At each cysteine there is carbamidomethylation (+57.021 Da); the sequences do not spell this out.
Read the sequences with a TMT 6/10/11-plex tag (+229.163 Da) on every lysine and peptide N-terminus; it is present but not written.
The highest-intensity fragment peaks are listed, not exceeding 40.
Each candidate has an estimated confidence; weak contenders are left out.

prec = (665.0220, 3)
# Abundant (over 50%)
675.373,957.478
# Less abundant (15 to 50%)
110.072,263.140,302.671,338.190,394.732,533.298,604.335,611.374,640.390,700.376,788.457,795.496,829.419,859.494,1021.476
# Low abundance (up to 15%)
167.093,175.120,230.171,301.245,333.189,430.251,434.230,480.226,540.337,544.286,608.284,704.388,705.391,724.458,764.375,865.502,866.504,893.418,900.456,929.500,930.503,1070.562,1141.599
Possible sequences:
1) GM(ox)VAALALGAEGVQM(ox)GTR - 99%
Modified residues: oxidation on M2 and oxidation on M15
Calculated monoisotopic mass: 1992.0335 Da
Precursor error: +5.3 ppm
Bonds covered: 13 of 17
Protein's organism: Desulfitobacterium hafniense
Precursor neutral mass: 1992.044 Da
Order not shown by the fragments: G1-M2, G9-A10, G12-V13, G16-T17
Fragment ions:
- y1, 175.120
- y3, 333.189
- y4, 480.226
- y5, 608.284
- y7, 764.375
- y8, 893.418
- y10, 1021.476
- b2, 434.230
- b3, 533.298
- b4, 604.335
- b5, 675.373
- b6, 788.457
- b7, 859.494
- y5-64, 544.286
- y7-64, 700.376
- y8-64, 829.419
- y9-64, 900.456
- y10-64, 957.478
- y11-64, 1070.562
- y12-64, 1141.599
- b4-64, 540.337
- b5-64, 611.374
- b6-64, 724.458
- b7-64, 795.496
- cleaved tag, 230.171

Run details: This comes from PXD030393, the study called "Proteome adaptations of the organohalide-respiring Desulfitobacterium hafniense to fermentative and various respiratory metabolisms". In terms of species, the sample is from Desulfitobacterium hafniense DCB-2. Conditions of this sample: strain: DCB-2; material: cells; extract: OFF-Gel peptide fraction; fraction: 04. For digestion, trypsin was used. Instrument and fragmentation method: Orbitrap Fusion Lumos, HCD.